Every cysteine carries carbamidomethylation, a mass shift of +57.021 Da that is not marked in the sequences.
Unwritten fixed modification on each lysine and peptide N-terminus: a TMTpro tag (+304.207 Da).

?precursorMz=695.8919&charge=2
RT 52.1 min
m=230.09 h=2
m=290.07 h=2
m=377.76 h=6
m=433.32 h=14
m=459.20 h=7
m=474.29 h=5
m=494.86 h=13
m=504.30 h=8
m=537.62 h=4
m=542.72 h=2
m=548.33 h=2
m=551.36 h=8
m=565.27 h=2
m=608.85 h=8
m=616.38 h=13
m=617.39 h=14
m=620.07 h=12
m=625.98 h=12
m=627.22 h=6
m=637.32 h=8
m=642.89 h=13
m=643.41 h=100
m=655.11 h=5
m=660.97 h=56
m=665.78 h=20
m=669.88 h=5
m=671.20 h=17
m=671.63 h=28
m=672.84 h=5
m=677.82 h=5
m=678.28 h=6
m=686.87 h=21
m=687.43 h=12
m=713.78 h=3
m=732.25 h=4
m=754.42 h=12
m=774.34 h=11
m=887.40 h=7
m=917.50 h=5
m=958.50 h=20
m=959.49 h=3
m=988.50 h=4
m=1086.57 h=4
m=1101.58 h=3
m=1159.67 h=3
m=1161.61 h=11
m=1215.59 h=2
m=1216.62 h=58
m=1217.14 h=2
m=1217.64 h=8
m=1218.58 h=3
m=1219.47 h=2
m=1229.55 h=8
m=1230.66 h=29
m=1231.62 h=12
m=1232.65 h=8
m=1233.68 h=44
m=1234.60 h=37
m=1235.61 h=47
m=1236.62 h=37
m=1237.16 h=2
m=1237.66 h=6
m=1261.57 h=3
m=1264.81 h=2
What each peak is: 290.07 -> y2, 433.32 -> b1, 459.20 -> b5²⁺, 474.29 -> y4, 494.86 -> b6²⁺, 504.30 -> b2, 608.85 -> b8²⁺, 617.39 -> b3, 637.32 -> y5, 686.87 -> parent-H2O²⁺, 754.42 -> b4, 774.34 -> y6, 887.40 -> y7, 917.50 -> b5, 958.50 -> y8, 959.49 -> y8 iso1, 988.50 -> b6, 1101.58 -> b7, 1216.62 -> b8
Leading candidate: QALHYAIDR
Certainty: firm, 99%
Alternatives: n/a
Calculated monoisotopic mass: 1389.7689 Da; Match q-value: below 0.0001; Source protein: ABC-type dipeptide transport system, periplasmic component (KY5_2634, A0A291Q7R3); Neutral mass: 1389.769 Da

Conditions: The sample was taken from Streptomyces formicae. Conditions of this sample: material: whole-cell biomass; medium: SFM agar; time: 5 days growth. Digestion: trypsin. Fragmentation by CID; spectra measured on Orbitrap Eclipse. Fragment masses are of low resolution, good to about 0.5 m/z.